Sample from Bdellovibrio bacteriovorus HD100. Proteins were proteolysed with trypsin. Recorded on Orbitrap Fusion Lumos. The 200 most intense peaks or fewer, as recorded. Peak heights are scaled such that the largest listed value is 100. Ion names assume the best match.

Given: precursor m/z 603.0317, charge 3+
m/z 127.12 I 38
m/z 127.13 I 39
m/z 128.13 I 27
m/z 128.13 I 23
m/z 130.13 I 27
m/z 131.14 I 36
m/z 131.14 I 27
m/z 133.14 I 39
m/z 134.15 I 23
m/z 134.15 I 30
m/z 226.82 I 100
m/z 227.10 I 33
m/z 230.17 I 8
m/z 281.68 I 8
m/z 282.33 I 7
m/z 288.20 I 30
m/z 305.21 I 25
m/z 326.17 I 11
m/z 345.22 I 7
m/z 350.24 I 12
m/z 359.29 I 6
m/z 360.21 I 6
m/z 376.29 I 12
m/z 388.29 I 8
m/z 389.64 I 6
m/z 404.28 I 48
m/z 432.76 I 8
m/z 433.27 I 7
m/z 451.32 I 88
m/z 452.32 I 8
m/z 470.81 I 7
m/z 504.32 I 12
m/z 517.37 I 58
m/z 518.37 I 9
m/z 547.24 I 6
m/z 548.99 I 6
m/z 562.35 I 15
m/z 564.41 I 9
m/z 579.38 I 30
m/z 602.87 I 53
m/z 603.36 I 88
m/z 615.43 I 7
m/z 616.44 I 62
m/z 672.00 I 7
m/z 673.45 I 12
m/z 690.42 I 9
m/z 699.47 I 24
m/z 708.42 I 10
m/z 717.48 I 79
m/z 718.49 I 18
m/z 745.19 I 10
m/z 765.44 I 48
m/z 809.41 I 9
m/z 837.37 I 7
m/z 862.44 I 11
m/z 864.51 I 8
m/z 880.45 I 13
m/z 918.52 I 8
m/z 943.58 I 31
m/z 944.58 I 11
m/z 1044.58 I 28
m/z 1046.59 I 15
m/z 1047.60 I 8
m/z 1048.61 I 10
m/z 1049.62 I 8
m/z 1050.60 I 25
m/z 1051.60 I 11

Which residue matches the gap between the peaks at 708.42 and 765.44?
Spacing 57.02 -> glycine (G), residue mass 57.02.

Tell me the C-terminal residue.
That is lysine (K).

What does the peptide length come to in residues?
Length: 11 residues.

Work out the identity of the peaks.
y1 = 451.32, y2 = 579.38, y3 = 708.42, y4 = 765.44, y5 = 864.51, y5++ = 432.76, b1 = 404.28, b2 = 517.37, b3 = 616.44, b4 = 717.48, b6 = 943.58, y2-NH3 = 562.35, y2-NH3++ = 281.68, y3-H2O = 690.42, b4-H2O = 699.47, a1 = 376.29, int. PE = 227.10, int. PEV = 326.17, cleaved tag = 305.21, tag reporter = 127.12, tag reporter = 127.13, tag reporter = 128.13, tag reporter = 128.13, tag reporter = 130.13, tag reporter = 131.14, tag reporter = 131.14, tag reporter = 133.14, tag reporter = 134.15, tag reporter = 134.15, y5++ isotope = 433.27, y1 isotope = 452.32, b2 isotope = 518.37, b4 isotope = 718.49, b6 isotope = 944.58

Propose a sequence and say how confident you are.
[TMTpro]-VIVTPEVGEQK[TMTpro] (confidence 99%)

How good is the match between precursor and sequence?
Using the theoretical m/z of 603.0322, one obtains an error of -0.8 ppm.